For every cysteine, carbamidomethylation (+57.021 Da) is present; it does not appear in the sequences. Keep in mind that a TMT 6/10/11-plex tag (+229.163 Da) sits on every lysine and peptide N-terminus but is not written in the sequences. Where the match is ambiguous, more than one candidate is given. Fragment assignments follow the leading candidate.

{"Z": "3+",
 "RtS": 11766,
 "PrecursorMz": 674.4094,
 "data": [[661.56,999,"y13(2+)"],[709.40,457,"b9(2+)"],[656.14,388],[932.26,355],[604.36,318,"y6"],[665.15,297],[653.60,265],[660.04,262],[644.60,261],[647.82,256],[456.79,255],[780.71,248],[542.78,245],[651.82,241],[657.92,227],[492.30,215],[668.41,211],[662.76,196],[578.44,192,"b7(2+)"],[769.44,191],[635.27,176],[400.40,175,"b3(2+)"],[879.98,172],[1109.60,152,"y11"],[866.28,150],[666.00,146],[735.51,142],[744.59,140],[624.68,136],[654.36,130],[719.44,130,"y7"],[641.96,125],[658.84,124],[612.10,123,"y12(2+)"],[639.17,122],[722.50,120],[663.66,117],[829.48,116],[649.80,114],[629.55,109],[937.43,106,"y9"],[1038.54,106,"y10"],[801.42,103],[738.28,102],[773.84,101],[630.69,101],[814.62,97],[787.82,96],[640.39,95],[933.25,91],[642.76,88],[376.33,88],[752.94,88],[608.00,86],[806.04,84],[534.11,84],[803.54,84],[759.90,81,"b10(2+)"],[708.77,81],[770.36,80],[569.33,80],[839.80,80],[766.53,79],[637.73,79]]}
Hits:
* LKVLATAFDTTLGGR (0.99)
Calculated monoisotopic mass: 2020.2087 Da; Mass error: -1.1 ppm; Source protein: Heat shock 70 kDa protein 4 (Hspa4, O88600); Protein positions: 220-234; Protein's organism: Rattus norvegicus; Observed mass: 2020.206 Da; Order not shown by the fragments: L1-K2, T11-R15

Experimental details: Sample organism: Rattus norvegicus. The sample: strain: Han Wistar (RjHan:WI); time: 12 weeks on diet; diet: CDAA and CSAA animals mixed in one TMT plex. Cleavage enzyme: trypsin. Run on Orbitrap Fusion Lumos, fragmented with CID. Fragment m/z values are accurate only to about 0.5.